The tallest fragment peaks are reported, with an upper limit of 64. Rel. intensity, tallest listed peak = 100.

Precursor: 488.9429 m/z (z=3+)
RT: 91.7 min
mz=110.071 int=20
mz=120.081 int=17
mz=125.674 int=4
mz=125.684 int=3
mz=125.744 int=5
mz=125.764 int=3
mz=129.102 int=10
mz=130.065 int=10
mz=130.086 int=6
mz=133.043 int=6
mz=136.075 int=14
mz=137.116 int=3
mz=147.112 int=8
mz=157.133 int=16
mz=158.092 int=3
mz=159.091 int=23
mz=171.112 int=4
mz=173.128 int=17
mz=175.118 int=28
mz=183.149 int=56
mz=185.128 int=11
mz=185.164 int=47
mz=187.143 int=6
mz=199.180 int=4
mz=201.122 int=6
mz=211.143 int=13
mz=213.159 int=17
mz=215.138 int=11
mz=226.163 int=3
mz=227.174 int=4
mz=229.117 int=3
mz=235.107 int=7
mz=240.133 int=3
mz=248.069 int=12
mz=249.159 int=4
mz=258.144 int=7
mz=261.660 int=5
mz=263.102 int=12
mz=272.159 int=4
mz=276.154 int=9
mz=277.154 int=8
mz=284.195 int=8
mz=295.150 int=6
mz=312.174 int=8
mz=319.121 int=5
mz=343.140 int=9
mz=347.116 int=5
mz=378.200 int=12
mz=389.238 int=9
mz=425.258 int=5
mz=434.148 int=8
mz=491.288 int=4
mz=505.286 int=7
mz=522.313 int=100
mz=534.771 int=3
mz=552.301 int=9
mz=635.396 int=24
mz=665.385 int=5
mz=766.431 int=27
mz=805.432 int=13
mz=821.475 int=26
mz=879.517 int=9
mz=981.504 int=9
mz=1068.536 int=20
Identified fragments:
m/z 175.118: y1 +R
m/z 312.174: y2 +H
m/z 425.258: y3 +L
m/z 522.313: y4 +P
m/z 261.660: y4^2
m/z 635.396: y5 +L
m/z 821.475: y6 +W
m/z 981.504: y7 +C(+57.02)
m/z 1068.536: y8 +S
m/z 534.771: y8^2
m/z 213.159: b2 +IV
m/z 284.195: b3 +A
m/z 158.092: y1-17
m/z 295.150: y2-17
m/z 505.286: y4-17
m/z 185.164: a2
m/z 157.133: internal AL-28
m/z 171.112: internal VA
m/z 173.128: internal LS-28
m/z 183.149: internal LP-28
m/z 185.128: internal AL
m/z 201.122: internal LS
m/z 211.143: internal LP
m/z 248.069: internal SC(+57.02)
m/z 272.159: internal ALS
m/z 319.121: internal C(+57.02)W-28
m/z 347.116: internal C(+57.02)W
m/z 434.148: internal SC(+57.02)W
m/z 110.071: imm H
m/z 133.043: imm C(cam)
m/z 159.091: imm W
Best candidate: IVALSC(+57.02)WLPLHR
Match confidence: very strong
Modifications: carbamidomethylation on C6
Formula: C68H109N19O15S
Calculated monoisotopic mass: 1463.8071 Da
Protein's organism: Homo sapiens
Order taken from the database: I1-V2

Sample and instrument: The sample was obtained from Homo sapiens. Sample conditions: material: Burkitt lymphoma cells; extract: whole proteome; method: Q Exactive LC-MS/MS. For these spectra the fragmentation method was HCD.